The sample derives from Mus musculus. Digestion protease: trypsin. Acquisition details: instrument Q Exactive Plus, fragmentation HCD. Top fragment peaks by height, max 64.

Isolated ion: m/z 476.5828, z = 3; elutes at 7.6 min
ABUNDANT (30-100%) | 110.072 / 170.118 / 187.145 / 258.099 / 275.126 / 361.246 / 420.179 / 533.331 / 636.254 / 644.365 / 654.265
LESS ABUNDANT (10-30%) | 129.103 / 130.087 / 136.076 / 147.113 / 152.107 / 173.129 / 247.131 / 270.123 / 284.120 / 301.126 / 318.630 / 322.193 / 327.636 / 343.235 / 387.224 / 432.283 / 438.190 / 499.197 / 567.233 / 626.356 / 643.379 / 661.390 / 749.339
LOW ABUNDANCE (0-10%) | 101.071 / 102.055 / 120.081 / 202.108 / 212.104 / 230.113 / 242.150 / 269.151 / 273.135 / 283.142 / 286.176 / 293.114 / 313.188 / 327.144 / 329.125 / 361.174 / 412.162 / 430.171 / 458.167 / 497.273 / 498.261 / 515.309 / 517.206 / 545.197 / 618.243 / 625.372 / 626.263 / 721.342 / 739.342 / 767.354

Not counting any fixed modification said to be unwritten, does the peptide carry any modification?
Yes. Mods: hydroxyisobutyrylation on K10.

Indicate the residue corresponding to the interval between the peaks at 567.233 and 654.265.
The residue mass of serine (S) is 87.032, which matches the gap of 87.032.

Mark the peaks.
101.07 [Imm-Q]; 102.06 [Imm-E]; 110.07 [Imm-H]; 129.10 [y1-H2O]; 130.09 [y1-NH3]; 136.08 [Imm-Y]; 147.11 [y1]; 212.10 [int QT-H2O]; 230.11 [int QT]; 242.15 [int LQ]; 247.13 [a2]; 275.13 [b2]; 284.12 [b4++]; 286.18 [int AK(hib)]; 293.11 [int YE]; 318.63 [b5-H2O++]; 322.19 [y5-H2O++]; 327.64 [b5++]; 343.24 [y2-H2O]; 361.25 [y2]; 387.22 [int TAK(hib)]; 412.16 [int HYE-H2O]; 420.18 [b3-H2O]; 430.17 [int HYE]; 432.28 [y3]; 438.19 [b3]; 517.21 [int HYES]; 533.33 [y4]; 567.23 [b4]; 636.25 [b5-H2O]; 643.38 [y5-H2O]; 644.37 [y5-NH3]; 654.27 [b5]; 661.39 [y5]; 749.34 [b6-H2O]; 767.35 [b6]

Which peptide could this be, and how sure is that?
HHYESLQTAK(hib)K
Certainty: 0.90